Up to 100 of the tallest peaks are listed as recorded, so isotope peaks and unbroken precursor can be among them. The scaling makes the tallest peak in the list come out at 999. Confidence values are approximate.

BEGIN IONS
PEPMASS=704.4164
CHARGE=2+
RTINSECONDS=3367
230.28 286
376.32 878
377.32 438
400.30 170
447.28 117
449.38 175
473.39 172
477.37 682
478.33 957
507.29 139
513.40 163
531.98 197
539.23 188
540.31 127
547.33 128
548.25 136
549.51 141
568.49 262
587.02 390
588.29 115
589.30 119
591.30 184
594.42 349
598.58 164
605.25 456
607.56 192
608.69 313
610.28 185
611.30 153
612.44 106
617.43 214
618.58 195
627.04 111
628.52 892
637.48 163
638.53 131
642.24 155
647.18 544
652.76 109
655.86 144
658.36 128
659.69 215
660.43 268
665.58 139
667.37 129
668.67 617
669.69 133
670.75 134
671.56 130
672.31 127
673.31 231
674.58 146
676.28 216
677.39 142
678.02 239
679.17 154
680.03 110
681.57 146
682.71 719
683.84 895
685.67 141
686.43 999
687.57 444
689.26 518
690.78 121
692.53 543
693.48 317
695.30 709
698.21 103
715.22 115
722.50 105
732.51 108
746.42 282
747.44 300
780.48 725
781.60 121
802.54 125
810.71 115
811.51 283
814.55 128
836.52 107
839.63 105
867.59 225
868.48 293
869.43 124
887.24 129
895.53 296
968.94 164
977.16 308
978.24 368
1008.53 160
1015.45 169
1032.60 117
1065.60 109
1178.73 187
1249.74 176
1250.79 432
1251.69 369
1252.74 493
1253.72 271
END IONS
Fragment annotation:
  376.32 y(1) +K(tmt)
  507.29 y(2) +M
  594.42 y(3) +S
  693.48 y(4) +V
  780.48 y(5) +S
  895.53 y(6) +D
  1008.53 y(7) +I
  400.30 b(2) +(tmt)-GL
  513.40 b(3) +I
  628.52 b(4) +D
  814.55 b(6) +SV
  1032.60 b(8) +SM
  695.30 parent-H2O++
  781.60 y(5) iso1
First choice: (tmt)-GLIDSVSMK(tmt)
Estimated probability: 0.99
PTMs: a TMT 6/10/11-plex tag on the N-terminus and a TMT 6/10/11-plex tag on K9; Mass error: -1.9 ppm; Matched intensity: 19%; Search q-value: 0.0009; Protein: Mis18-binding protein 1 (Mis18bp1, Q80WQ8); Position in protein: 392-400; Taxon: Mus musculus; Precursor neutral mass: 1406.818 Da; Residues whose order the peaks leave open: G1-L2

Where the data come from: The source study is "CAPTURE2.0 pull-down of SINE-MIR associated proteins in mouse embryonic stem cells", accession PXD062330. The sample derives from Mus musculus. CAPTURE2.0 biotin pull-down eluates digested on S-Trap micro columns, TMTsixplex labelled and pooled; nanoLC on ACQUITY BEH C18 column coupled to Orbitrap Eclipse Tribrid, LC-MS/MS. Experimental condition: strain: embryonic stem cells; material: cells; extract: CAPTURE2.0 biotin pull-down (biotinylated dCas9 with MIR-targeting sgRNAs). Protein digestion was performed with trypsin. Spectra from Orbitrap Eclipse, fragmentation method CID. Fragments were measured at unit resolution, so match them within 0.5 m/z.